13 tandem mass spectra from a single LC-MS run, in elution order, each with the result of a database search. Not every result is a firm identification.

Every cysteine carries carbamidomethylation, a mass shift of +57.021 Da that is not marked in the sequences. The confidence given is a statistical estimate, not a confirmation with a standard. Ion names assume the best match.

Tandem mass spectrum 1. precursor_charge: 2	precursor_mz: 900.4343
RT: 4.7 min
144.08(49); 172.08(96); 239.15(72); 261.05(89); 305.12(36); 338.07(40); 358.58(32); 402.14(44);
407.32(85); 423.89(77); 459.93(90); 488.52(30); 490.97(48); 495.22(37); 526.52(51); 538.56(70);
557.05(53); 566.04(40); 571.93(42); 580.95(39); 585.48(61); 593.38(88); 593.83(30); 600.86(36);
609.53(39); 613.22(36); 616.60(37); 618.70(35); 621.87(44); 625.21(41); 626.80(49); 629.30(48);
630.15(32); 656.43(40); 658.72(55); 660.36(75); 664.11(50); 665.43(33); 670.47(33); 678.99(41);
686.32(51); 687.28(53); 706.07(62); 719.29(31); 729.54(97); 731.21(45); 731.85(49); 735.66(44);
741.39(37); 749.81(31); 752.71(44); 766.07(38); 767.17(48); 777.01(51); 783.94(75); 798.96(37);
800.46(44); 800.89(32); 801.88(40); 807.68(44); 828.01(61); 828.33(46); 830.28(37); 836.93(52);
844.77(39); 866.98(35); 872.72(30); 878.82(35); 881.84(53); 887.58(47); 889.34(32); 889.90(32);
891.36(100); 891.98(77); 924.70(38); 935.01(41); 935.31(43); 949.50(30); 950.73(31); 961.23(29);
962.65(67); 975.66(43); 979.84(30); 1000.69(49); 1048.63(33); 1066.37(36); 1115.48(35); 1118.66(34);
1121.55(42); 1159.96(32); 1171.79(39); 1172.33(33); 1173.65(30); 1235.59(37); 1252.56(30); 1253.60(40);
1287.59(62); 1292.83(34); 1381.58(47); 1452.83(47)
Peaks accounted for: {"1000.69": "y8+", "1115.48": "y9+", "1252.56": "y10+", "1381.58": "y11+", "1452.83": "y12+", "800.46": "b7+", "1287.59": "b11+", "891.36": "parent-H2O++"}
First choice: AYIAEHDKTEEHQTK [0.90]
Formula: C77H118N22O28
Theoretical neutral mass: 1798.8486 Da

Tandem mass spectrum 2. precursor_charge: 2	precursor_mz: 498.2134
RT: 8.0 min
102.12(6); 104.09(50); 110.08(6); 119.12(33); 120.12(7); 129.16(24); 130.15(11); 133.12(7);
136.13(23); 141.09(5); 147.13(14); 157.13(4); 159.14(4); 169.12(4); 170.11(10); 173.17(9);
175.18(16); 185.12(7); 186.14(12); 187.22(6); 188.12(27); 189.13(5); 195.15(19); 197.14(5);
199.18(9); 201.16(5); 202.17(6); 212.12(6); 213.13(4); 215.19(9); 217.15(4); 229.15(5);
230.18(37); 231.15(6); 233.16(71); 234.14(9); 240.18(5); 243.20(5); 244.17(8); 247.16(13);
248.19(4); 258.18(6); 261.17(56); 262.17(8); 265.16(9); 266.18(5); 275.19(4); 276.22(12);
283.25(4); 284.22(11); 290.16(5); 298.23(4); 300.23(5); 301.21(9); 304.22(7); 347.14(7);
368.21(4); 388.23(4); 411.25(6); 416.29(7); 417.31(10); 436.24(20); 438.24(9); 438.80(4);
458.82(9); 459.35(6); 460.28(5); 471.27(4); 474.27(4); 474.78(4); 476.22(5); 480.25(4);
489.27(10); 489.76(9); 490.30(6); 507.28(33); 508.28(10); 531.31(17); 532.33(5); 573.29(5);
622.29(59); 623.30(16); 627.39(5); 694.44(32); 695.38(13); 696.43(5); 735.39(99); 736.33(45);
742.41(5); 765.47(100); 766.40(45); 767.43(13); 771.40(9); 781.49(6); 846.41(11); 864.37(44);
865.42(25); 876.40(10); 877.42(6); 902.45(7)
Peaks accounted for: {"147.13": "y1+", "276.22": "y2+", "436.24": "y3+", "507.28": "y4+", "622.29": "y5+", "735.39": "y6+", "864.37": "y7+", "261.17": "b2+", "129.16": "y1-H2O+", "258.18": "y2-H2O+", "846.41": "y7-H2O+", "243.20": "b2-H2O+", "471.27": "b4-H2O+", "233.16": "a2+", "508.28": "y4+ M+1", "623.30": "y5+ M+1", "736.33": "y6+ M+1", "865.42": "y7+ M+1"}
First choice: MEIDACEK [0.99]
Formula: C39H66N10O16S2
Theoretical neutral mass: 994.4100 Da

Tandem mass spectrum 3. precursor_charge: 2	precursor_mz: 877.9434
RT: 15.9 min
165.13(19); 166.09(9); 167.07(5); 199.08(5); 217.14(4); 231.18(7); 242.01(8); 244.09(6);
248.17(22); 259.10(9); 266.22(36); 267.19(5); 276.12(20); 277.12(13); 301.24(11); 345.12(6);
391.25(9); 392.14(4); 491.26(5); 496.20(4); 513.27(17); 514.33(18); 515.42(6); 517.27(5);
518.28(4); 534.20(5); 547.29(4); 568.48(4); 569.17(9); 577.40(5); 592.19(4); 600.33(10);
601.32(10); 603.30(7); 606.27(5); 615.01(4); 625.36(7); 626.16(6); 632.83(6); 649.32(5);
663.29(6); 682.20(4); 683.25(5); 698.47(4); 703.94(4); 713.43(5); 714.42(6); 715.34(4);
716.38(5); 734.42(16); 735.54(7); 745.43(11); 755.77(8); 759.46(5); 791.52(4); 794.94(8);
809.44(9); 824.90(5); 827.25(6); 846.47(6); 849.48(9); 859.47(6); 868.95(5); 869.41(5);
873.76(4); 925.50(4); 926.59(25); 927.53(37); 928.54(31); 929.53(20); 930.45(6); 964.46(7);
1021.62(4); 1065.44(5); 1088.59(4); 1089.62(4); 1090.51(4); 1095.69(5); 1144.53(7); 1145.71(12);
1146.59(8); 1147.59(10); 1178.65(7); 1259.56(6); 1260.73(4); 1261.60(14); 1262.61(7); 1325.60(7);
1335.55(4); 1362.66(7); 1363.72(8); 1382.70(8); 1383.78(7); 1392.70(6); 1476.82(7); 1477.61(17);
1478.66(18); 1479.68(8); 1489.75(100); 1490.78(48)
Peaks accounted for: {"491.26": "y4+", "606.27": "y5+", "734.42": "y7+", "849.48": "y8+", "964.46": "y9+", "1065.44": "y10+", "1178.65": "y11+", "1392.70": "y13+", "1489.75": "y14+", "745.43": "y14++", "809.44": "y15++", "266.22": "b2+", "577.40": "b5+", "791.52": "b7+", "1021.62": "b9+", "716.38": "y7-H2O+", "248.17": "b2-H2O+", "345.12": "b3-H2O+", "735.54": "y7+ M+1", "1490.78": "y14+ M+1"}
First choice: HKPTILTDDGADMNVK [0.99]
Formula: C74H123N21O26S
Theoretical neutral mass: 1753.8669 Da

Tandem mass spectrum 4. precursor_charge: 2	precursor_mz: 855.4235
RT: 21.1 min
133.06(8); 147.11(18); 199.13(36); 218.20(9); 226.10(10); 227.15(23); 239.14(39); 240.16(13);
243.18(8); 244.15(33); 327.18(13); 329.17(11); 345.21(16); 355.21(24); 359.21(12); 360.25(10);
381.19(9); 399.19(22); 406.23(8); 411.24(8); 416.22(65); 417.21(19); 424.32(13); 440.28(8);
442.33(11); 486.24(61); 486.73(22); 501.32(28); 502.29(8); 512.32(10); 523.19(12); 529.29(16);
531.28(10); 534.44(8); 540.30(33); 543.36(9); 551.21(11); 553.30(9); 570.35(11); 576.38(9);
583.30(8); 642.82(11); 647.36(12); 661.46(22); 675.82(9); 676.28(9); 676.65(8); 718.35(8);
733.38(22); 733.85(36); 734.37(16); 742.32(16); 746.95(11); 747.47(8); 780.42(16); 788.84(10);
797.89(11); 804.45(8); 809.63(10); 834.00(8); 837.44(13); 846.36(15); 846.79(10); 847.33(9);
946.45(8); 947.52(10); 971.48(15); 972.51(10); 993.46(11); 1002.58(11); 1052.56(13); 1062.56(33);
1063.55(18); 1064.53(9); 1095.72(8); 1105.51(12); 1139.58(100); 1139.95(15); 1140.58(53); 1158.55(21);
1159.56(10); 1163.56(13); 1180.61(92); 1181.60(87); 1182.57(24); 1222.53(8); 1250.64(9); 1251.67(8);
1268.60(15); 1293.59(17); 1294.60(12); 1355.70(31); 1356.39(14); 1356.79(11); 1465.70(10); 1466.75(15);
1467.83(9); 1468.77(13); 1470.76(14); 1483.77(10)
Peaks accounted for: {"147.11": "y1+", "780.42": "y6+", "1139.58": "y9+", "570.35": "y9++", "1268.60": "y10+", "1355.70": "y11+", "1483.77": "y12+", "742.32": "y12++", "227.15": "b2+", "355.21": "b3+", "442.33": "b4+", "718.35": "b12++", "1465.70": "y12-H2O+", "424.32": "b4-H2O+", "553.30": "b5-H2O+", "199.13": "a2+", "327.18": "a3+", "543.36": "a5+", "846.36": "parent-H2O++"}
First choice: LIQSEPFDENDFKK [0.90]
Formula: C77H116N18O26
Theoretical neutral mass: 1708.8308 Da

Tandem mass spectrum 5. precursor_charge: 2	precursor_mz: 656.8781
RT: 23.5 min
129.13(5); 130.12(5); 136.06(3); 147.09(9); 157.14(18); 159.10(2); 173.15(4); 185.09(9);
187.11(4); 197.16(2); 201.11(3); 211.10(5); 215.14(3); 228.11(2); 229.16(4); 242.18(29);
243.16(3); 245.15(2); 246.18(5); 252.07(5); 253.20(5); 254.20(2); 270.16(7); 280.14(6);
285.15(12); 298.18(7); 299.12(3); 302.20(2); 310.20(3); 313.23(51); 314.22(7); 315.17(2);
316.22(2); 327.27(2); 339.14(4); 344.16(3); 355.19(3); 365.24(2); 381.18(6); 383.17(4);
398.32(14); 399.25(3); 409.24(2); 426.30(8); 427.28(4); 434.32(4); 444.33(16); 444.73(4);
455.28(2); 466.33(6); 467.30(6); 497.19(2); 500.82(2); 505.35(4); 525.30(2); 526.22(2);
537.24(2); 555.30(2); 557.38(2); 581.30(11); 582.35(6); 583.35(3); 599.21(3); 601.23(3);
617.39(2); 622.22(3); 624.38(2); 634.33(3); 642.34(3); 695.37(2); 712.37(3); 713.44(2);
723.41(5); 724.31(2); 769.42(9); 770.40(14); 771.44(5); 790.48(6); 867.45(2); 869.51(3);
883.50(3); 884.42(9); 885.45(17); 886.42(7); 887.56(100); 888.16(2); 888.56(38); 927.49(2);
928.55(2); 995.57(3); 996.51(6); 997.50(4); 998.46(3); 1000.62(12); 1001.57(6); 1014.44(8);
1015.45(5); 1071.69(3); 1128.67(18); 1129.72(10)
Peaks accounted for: {"147.09": "y1+", "246.18": "y2+", "434.32": "y4+", "634.33": "y6+", "887.56": "y9+", "444.33": "y9++", "1000.62": "y10+", "1071.69": "y11+", "1128.67": "y12+", "185.09": "b2+", "242.18": "b3+", "313.23": "b4+", "426.30": "b5+", "129.13": "y1-H2O+", "228.11": "y2-H2O+", "229.16": "y2-NH3+", "617.39": "y6-NH3+", "869.51": "y9-H2O+", "409.24": "b5-NH3+", "157.14": "a2+", "285.15": "a4+", "398.32": "a5+", "1001.57": "y10+ M+1", "1129.72": "y12+ M+1"}
First choice: AIGALPGVEATSVK [0.99]
Formula: C58H101N15O19
Theoretical neutral mass: 1311.7398 Da

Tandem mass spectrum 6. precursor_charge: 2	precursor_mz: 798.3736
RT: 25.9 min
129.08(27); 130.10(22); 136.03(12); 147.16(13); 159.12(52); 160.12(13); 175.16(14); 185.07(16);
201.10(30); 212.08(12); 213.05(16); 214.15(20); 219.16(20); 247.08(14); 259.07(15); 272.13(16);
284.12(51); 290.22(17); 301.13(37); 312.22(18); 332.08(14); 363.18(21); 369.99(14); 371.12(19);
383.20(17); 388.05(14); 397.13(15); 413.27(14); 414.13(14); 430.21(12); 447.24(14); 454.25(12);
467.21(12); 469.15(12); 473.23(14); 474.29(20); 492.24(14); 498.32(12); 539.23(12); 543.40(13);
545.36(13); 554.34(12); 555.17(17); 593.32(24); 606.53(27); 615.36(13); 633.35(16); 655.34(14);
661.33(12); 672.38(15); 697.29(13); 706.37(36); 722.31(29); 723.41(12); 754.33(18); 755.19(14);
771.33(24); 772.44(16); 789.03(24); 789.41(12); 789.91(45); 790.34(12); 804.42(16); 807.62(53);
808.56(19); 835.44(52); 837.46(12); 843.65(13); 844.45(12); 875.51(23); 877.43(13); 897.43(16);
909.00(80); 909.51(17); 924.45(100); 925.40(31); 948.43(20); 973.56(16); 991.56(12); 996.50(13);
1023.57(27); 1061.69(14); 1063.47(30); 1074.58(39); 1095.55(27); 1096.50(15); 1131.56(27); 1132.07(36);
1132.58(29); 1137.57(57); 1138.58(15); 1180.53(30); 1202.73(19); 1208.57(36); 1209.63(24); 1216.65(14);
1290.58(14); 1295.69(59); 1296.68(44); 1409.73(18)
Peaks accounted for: {"147.16": "y1+", "363.18": "y3+", "492.24": "y4+", "593.32": "y5+", "706.37": "y6+", "837.46": "y7+", "924.45": "y8+", "1023.57": "y9+", "1137.57": "y10+", "1208.57": "y11+", "1295.69": "y12+", "1409.73": "y13+", "301.13": "b2+", "388.05": "b3+", "672.38": "b6+", "129.08": "y1-H2O+", "284.12": "b2-NH3+", "371.12": "b3-NH3+", "555.17": "b5-H2O+", "655.34": "b6-NH3+", "545.36": "a5+", "789.41": "parent-H2O++", "925.40": "y8+ M+1", "1138.58": "y10+ M+1", "1209.63": "y11+ M+1", "1296.68": "y12+ M+1"}
First choice: WNSANVSMLTETDK [0.99]
Formula: C67H106N18O25S
Theoretical neutral mass: 1594.7297 Da

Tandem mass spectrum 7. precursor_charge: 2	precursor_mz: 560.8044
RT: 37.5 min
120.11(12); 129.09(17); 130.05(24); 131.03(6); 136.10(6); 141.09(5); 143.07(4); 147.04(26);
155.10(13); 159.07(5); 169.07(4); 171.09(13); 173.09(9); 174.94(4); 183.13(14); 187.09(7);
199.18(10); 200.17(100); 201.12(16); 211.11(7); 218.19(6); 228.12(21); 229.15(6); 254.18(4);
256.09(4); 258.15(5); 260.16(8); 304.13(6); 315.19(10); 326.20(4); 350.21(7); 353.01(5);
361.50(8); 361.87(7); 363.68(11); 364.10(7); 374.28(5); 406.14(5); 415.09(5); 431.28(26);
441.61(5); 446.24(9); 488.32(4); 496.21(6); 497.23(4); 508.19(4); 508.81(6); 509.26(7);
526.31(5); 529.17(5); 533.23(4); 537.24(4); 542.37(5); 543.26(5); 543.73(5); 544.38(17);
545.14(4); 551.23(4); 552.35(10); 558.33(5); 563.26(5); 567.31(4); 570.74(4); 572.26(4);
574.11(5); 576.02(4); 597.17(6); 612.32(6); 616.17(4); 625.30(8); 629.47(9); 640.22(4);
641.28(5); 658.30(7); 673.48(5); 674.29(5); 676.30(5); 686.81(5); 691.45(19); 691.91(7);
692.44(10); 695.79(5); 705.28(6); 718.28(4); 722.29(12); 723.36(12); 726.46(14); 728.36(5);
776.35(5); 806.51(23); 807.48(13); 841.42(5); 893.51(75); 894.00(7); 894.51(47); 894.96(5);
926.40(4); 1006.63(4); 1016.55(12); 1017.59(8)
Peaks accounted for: {"147.04": "y1+", "260.16": "y2+", "374.28": "y3+", "431.28": "y4+", "544.38": "y5+", "691.45": "y6+", "806.51": "y7+", "893.51": "y8+", "1006.63": "y9+", "228.12": "b2+", "315.19": "b3+", "129.09": "y1-H2O+", "130.05": "y1-NH3+", "211.11": "b2-NH3+", "200.17": "a2+", "120.11": "imm(F)", "807.48": "y7+ M+1"}
First choice: NLSDFIGNLK [0.99]
Formula: C50H81N13O16
Theoretical neutral mass: 1119.5924 Da

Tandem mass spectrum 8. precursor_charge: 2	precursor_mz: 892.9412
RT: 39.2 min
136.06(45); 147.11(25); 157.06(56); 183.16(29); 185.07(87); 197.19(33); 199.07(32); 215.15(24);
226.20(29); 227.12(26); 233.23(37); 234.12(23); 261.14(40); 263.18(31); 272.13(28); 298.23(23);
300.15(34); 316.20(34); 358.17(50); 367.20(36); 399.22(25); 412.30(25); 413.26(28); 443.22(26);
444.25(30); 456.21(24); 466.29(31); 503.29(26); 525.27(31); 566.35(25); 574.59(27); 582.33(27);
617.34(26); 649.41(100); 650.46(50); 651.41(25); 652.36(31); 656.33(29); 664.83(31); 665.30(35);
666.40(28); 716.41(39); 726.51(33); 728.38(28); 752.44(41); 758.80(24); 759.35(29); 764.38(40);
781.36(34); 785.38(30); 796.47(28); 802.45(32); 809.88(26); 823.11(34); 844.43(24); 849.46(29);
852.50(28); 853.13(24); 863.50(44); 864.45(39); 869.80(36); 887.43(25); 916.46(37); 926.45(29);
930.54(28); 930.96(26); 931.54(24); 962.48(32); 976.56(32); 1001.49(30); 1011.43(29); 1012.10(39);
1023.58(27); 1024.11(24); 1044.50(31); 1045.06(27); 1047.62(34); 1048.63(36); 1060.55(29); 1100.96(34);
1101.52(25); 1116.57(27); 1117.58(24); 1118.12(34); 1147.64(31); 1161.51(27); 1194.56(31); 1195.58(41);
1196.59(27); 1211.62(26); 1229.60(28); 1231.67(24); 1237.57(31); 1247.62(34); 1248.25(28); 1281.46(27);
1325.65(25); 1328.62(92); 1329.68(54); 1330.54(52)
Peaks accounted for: {"147.11": "y1+", "1237.57": "y11+", "261.14": "b2+", "1060.55": "y10-NH3+", "443.22": "b4-H2O+", "1231.67": "b11-NH3+", "233.23": "a2+"}
First choice: IFAESCINSLISSESK [0.90]
Formula: C76H125N19O28S
Theoretical neutral mass: 1783.8662 Da

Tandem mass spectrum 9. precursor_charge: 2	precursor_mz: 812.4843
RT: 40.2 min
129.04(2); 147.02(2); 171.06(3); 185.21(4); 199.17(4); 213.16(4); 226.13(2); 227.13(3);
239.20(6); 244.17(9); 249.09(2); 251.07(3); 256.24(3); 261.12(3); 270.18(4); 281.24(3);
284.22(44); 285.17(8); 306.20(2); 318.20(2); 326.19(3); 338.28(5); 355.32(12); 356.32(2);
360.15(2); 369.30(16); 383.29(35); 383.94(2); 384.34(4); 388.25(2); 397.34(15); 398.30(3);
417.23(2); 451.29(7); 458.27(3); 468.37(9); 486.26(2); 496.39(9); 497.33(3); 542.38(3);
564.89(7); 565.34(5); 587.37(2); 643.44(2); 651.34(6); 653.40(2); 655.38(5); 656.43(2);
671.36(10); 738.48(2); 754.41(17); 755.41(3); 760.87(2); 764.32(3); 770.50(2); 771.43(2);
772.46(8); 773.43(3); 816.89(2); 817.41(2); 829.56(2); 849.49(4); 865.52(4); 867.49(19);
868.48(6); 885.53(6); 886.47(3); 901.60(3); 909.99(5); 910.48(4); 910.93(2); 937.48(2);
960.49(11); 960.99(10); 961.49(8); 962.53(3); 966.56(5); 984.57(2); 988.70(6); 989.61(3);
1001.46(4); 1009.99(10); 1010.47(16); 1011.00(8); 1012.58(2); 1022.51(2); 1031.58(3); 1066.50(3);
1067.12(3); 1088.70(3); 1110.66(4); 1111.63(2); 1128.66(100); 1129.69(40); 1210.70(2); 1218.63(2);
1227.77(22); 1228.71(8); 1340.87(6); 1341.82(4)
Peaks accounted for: {"244.17": "y2+", "458.27": "y4+", "587.37": "y5+", "1031.58": "y9+", "1128.66": "y10+", "564.89": "y10++", "1227.77": "y11+", "1340.87": "y12+", "671.36": "y12++", "171.06": "b2+", "284.22": "b3+", "397.34": "b4+", "496.39": "b5+", "227.13": "y2-NH3+", "1110.66": "y10-H2O+", "1210.70": "y11-NH3+", "256.24": "a3+", "369.30": "a4+", "468.37": "a5+", "398.30": "b4+ M+1", "497.33": "b5+ M+1", "1129.69": "y10+ M+1", "1228.71": "y11+ M+1", "1341.82": "y12+ M+1"}
First choice: IGIIVPTTELETIPK [0.99]
Formula: C75H130N16O23
Theoretical neutral mass: 1622.9495 Da

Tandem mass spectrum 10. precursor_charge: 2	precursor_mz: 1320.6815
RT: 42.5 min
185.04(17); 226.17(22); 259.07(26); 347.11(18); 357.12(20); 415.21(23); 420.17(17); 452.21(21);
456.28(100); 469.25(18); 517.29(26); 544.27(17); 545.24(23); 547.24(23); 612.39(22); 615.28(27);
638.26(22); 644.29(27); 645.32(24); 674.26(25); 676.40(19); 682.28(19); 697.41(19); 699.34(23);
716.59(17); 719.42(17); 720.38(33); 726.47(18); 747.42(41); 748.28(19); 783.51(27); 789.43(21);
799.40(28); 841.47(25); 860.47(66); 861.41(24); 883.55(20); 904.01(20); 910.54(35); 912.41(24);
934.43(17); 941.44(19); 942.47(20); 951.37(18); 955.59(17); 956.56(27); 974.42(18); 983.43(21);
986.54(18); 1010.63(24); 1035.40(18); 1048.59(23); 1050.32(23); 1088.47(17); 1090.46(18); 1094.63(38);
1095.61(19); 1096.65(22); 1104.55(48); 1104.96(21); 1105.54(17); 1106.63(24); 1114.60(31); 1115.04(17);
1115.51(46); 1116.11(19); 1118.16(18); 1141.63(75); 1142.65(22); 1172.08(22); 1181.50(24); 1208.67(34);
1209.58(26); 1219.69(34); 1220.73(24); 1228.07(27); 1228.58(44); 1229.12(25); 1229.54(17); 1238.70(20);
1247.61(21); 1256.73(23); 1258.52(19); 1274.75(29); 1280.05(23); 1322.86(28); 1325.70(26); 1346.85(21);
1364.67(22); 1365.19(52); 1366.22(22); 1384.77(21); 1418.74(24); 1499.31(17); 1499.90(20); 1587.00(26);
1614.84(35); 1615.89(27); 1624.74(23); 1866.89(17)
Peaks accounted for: {"420.17": "y3+", "676.40": "y6+", "747.42": "y7+", "860.47": "y8+", "1141.63": "y11+", "1050.32": "y20++", "956.56": "b10+", "1499.90": "b15+", "955.59": "y9-H2O+", "726.47": "b8-H2O+", "1238.70": "b13-H2O+ or y12-H2O+", "1256.73": "y12+ or b13+", "1384.77": "y13+ or b14+", "748.28": "y7+ M+1", "861.41": "y8+ M+1"}
First choice: GLGVSQMAIVDANQDPAILAANACLK [0.90]
Formula: C112H190N32O37S2
Theoretical neutral mass: 2639.3411 Da

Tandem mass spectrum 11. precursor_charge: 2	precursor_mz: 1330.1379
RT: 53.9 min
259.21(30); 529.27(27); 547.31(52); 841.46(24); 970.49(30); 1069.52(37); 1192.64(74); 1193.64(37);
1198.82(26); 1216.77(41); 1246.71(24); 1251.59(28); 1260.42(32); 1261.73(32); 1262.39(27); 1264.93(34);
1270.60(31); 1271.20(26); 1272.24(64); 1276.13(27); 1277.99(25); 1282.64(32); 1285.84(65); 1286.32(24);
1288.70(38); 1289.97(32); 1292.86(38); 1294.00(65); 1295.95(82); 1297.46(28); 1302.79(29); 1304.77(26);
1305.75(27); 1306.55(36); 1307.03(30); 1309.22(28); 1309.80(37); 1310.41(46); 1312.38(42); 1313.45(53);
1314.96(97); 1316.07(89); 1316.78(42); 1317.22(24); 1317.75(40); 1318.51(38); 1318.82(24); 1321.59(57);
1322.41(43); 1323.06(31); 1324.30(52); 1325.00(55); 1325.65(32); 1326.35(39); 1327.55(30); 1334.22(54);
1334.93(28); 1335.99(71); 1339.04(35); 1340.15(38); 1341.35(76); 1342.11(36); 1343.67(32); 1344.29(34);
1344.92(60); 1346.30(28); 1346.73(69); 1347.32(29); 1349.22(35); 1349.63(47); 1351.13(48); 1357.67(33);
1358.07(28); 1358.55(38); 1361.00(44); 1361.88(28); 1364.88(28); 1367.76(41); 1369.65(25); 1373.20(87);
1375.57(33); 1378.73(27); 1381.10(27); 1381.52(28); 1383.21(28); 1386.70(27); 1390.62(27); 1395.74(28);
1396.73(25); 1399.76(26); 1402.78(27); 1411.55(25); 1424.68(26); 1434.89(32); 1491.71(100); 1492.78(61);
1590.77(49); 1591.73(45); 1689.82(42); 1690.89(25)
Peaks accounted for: {"1192.64": "y11+", "1305.75": "y12+", "1434.89": "y13+", "1491.71": "y14+", "1590.77": "y15+", "1689.82": "y16+", "970.49": "b9+", "1069.52": "b10+", "1321.59": "parent-H2O++", "1193.64": "y11+ M+1", "1492.78": "y14+ M+1", "1591.73": "y15+ M+1", "1690.89": "y16+ M+1"}
First choice: DIPDLEGMVVVGEIGGDSEEMLAQR [0.90]
Formula: C111H183N29O42S2
Theoretical neutral mass: 2658.2517 Da

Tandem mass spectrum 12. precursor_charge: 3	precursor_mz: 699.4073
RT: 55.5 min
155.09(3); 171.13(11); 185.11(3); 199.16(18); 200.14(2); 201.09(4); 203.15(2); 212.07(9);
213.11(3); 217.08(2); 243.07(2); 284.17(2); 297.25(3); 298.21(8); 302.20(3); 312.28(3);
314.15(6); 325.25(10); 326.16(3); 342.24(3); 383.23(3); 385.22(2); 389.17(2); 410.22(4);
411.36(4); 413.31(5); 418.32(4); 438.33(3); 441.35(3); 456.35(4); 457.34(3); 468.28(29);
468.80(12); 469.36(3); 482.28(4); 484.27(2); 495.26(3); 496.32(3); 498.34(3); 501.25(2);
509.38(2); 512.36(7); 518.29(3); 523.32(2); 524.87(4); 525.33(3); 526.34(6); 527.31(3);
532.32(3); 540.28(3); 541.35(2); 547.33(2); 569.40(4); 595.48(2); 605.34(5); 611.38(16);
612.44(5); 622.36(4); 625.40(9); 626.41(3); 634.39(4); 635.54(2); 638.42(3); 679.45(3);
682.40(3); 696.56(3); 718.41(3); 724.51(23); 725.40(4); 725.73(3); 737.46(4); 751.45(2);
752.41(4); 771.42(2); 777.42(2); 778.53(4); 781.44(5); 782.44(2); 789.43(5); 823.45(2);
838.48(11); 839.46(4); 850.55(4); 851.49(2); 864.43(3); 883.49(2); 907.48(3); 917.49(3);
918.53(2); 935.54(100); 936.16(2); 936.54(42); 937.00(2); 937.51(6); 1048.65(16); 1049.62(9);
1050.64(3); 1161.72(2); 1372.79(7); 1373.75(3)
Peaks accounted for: {"418.32": "y4+", "547.33": "y5+", "634.39": "y6+", "781.44": "y7+", "838.48": "y8+", "638.42": "y12++", "1372.79": "y13+", "199.16": "b2+", "298.21": "b3+", "540.28": "b5+", "611.38": "b6+", "724.51": "b7+", "883.49": "b17++", "171.13": "a2+", "468.28": "y9++ or b9++", "935.54": "y9+ or b9+", "1048.65": "b10+ or y10+", "612.44": "b6+ M+1", "635.54": "y6+ M+1", "725.40": "b7+ M+1", "782.44": "y7+ M+1", "839.46": "y8+ M+1", "1373.75": "y13+ M+1"}
First choice: VVVLEALPNILPGFSESLAK [0.99]
Formula: C98H162N22O28
Theoretical neutral mass: 2095.1929 Da

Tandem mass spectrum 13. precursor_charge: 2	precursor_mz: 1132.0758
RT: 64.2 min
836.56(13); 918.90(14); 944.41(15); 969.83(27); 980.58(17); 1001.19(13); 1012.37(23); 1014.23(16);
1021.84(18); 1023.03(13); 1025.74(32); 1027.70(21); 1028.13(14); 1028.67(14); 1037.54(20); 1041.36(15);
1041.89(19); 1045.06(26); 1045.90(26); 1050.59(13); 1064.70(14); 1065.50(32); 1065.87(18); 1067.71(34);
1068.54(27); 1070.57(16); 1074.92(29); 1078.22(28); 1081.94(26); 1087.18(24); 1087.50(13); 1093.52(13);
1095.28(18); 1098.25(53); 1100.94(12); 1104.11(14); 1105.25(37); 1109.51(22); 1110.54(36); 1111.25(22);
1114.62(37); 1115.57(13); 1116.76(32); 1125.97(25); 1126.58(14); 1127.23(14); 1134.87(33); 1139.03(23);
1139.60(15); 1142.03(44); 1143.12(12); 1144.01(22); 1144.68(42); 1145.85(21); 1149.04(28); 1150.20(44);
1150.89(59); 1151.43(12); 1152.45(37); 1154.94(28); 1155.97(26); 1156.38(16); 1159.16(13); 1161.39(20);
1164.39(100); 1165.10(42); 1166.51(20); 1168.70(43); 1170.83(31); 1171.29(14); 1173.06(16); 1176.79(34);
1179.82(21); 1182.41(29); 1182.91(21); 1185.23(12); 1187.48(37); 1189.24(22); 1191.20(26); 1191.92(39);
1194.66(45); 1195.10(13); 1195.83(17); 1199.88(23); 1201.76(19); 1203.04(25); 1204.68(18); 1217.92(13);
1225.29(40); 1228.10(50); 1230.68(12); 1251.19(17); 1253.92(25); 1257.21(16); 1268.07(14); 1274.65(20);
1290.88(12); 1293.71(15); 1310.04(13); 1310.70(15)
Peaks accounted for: {"1037.54": "y9+", "1310.70": "y12+"}
First choice: NQELVVVGGGDSAVEEATFLTK [0.60]

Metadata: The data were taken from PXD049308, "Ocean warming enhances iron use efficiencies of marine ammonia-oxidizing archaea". Species of origin: Nitrosopumilus maritimus SCM1. Sample details: strain: SCM1; material: whole cells; medium: trace metal clean medium with 1 mM ammonia. Protease: trypsin. Analysis was carried out on Orbitrap Fusion. Fragments were measured at unit resolution, so match them within 0.5 m/z.